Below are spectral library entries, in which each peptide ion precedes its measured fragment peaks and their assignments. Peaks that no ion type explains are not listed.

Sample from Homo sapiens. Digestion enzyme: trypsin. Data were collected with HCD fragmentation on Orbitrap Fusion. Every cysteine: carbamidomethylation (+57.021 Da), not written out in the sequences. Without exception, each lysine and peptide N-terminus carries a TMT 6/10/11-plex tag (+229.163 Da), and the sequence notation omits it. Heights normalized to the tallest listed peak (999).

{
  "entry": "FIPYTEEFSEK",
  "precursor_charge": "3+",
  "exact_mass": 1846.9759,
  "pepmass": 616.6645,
  "mzs": [120.080, 136.076, 230.169, 233.129, 241.081, 259.093, 261.122, 349.242, 376.275, 377.235, 462.324, 487.304, 490.321, 505.316, 574.338, 587.373, 592.348, 722.442, 739.414, 750.435, 833.470, 851.484, 868.456, 980.522, 1081.572, 1109.566],
  "intensities": [608, 30, 271, 48, 57, 39, 37, 63, 361, 339, 119, 39, 999, 283, 68, 26, 504, 71, 191, 212, 113, 117, 58, 109, 26, 67],
  "annotation": ["imm. F", "imm. Y", "tag ion", "internal PY-CO", "internal EE-H2O", "internal EE", "internal PY", "a1+", "y1+", "b1+", "a2+", "y2-H2O+", "b2+", "y2+", "y3-H2O+", "b3+", "y3+", "a4+", "y4+", "b4+", "b5-H2O+", "b5+", "y5+", "b6+", "a7+", "b7+"]
}
Confidence: 0.99

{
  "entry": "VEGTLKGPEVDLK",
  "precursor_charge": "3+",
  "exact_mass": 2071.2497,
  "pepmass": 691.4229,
  "mzs": [230.169, 301.243, 329.237, 376.275, 458.281, 489.358, 515.298, 543.848, 572.359, 604.388, 616.348, 685.410, 703.453, 729.435, 792.453, 808.000, 872.516, 929.555, 986.571],
  "intensities": [999, 143, 162, 351, 135, 415, 49, 169, 138, 114, 113, 186, 105, 112, 323, 78, 111, 154, 262],
  "annotation": ["tag ion", "a1+", "b1+", "y1+", "b2+", "y2+", "b3+", "b6++", "b7++", "y3+", "b4+", "b9++", "y4+", "b5+", "b11++", "y11++", "y12++", "y6+", "y7+"]
}
Confidence: 0.99

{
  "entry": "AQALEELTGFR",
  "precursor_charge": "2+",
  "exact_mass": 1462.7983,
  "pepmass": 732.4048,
  "mzs": [120.080, 158.091, 175.118, 177.101, 205.096, 230.169, 259.092, 273.212, 301.206, 305.159, 362.180, 379.207, 401.270, 429.265, 463.230, 472.304, 480.256, 500.302, 593.337, 613.385, 722.375, 723.390, 742.429, 851.423, 871.470, 964.509, 984.558, 1035.545, 1085.601, 1142.617, 1163.597],
  "intensities": [443, 254, 736, 143, 119, 999, 110, 348, 547, 202, 230, 143, 196, 506, 144, 131, 141, 594, 429, 404, 299, 190, 663, 145, 963, 234, 229, 376, 150, 93, 329],
  "annotation": ["imm. F", "y1-NH3+", "y1+", "internal GF-CO", "internal GF", "tag ion", "internal EE", "a1+", "b1+", "y2-NH3+", "y3-NH3+", "y3+", "a2+", "b2+", "y4-NH3+", "a3+", "y4+", "b3+", "y5+", "b4+", "y6+", "p-H2O++", "b5+", "y7+", "b6+", "y8+", "b7+", "y9+", "b8+", "b9+", "y10+"]
}
Confidence: 0.99

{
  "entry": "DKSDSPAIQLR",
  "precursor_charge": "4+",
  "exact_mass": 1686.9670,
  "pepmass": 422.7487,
  "mzs": [158.093, 175.118, 230.170, 288.201, 416.261, 452.759, 487.267, 496.275, 529.344, 544.805, 580.320, 600.378],
  "intensities": [111, 487, 384, 108, 246, 999, 127, 546, 234, 60, 138, 119],
  "annotation": ["y1-NH3+", "y1+", "tag ion", "y2+", "y3+", "b4++", "b5-H2O++", "b5++", "y4+", "b6++", "b7++", "y5+"]
}
Confidence: 0.99